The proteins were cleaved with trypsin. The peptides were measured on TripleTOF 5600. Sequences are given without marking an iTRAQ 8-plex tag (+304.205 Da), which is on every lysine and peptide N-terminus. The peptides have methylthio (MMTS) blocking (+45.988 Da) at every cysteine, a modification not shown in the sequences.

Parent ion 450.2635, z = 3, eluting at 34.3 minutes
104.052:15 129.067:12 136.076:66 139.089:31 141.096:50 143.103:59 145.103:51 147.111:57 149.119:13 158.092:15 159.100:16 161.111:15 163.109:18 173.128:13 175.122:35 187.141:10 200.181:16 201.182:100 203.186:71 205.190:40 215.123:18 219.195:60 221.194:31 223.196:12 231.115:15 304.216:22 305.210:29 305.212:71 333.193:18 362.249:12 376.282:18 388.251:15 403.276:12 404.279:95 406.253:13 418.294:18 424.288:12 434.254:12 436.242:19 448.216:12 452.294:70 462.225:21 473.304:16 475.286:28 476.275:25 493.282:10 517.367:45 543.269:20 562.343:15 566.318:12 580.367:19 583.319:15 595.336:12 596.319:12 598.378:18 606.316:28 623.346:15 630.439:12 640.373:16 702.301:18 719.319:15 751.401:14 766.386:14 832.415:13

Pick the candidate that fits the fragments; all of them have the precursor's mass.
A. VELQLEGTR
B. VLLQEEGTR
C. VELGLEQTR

B.

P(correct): 99%
Labelled peaks: 404.279 -> b1; 305.212 -> tag ion; 517.367 -> b2; 175.122 -> y1; 462.225 -> y4; 702.301 -> y6-NH3; 376.282 -> a1; 333.193 -> y3; 158.092 -> y1-NH3; 719.319 -> y6; 832.415 -> y7; 630.439 -> b3